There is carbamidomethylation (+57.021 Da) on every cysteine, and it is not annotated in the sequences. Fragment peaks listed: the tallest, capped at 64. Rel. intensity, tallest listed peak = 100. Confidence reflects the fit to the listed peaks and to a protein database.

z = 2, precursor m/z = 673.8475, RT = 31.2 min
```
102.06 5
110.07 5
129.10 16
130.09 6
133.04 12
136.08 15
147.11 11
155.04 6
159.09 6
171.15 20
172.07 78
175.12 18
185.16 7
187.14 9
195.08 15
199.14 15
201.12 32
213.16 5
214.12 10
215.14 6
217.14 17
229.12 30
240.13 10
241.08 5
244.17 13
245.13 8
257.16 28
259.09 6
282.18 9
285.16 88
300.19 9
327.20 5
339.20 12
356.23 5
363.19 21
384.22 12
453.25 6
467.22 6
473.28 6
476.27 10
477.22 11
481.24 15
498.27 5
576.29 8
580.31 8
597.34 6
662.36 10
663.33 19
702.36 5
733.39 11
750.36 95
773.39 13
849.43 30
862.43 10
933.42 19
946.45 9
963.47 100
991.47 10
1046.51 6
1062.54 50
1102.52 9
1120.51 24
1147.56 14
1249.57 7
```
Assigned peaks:
155.04 b2-NH3
172.07 b2
175.12 y1
185.16 internal-IV-CO
213.16 internal-IV
214.12 internal-VN
257.16 a3
285.16 b3
327.20 internal-NIV
356.23 a4
384.22 b4
477.22 y4
481.24 b5-NH3
498.27 b5
576.29 y5
580.31 b6-NH3
597.34 b6
663.33 y6
750.36 y7
849.43 y8
946.45 y9-NH3
963.47 y9
1062.54 y10
Top candidate: GNIVNVSSVNGMR - 0.99
Mods: none
Formula: C54H95N19O19S
Theoretical neutral mass: 1345.6772 Da
Precursor mass error: +2.4 ppm
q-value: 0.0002
Organism: Psylliodes chrysocephalus

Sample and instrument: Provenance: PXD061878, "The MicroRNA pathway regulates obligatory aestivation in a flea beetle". The sample was sourced from Psylliodes chrysocephalus. The peptides result from digestion with trypsin. Fragment spectra were generated by HCD and measured on Q Exactive.